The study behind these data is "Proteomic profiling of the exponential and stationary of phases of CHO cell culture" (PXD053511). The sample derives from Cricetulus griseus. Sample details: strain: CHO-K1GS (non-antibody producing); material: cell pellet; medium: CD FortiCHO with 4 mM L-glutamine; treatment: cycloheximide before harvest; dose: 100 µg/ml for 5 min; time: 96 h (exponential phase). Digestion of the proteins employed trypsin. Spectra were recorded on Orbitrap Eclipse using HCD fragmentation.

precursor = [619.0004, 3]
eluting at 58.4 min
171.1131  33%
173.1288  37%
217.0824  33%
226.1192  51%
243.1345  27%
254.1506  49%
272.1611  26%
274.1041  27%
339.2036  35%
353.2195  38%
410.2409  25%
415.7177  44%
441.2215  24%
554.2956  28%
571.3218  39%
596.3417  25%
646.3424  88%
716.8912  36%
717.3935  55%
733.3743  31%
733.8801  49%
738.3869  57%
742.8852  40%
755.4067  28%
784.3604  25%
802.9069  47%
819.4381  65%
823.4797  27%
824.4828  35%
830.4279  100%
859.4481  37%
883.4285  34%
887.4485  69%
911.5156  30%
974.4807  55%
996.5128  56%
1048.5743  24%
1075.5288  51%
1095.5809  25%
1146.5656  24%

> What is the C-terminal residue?
Lysine, written K.

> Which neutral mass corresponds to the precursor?
1853.979 Da, which is the difference m/z − 1.00728 multiplied by 3.

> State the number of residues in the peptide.
Peptide length = 19 residues.

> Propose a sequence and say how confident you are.
VATVPQLATSGPSPTDVSK
Assignment confidence: very strong, 99%
Could also be: n/a

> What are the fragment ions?
830.4279  y8
646.3424  y6
887.4485  y9
974.4807  y10
1075.5288  y11
226.1192  int(PQ)
733.8801  y15-H2O²⁺
254.1506  b3-H2O
415.7177  y8²⁺
742.8852  y15²⁺
353.2195  b4-H2O
339.2036  int(PQL)
217.0824  int(TD)
171.1131  b2
733.3743  y7
272.1611  b3
410.2409  int(PQLA)
596.3417  b6
1146.5656  y12
Looks chimeric with: KLQSNPSLEGVSHVIVDEVHER [z=4] - y3 441.2215, b5 571.3218, b7 755.4067, y6 784.3604, y7 883.4285, y8 996.5128, y9 1095.5809